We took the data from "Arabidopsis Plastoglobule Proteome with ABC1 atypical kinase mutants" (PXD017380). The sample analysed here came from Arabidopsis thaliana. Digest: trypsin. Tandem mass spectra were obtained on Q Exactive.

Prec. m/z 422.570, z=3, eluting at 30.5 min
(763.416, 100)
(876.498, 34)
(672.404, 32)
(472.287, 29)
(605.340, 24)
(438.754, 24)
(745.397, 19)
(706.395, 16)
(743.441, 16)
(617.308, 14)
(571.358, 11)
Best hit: FELLGTC(cam)K(cam)IK
Certainty: unlikely, 35%
Precursor neutral mass: 1264.688 Da
Peak annotations: 438.75 [y7++] | 706.40 [y5+] | 763.42 [y6+] | 876.50 [y7+]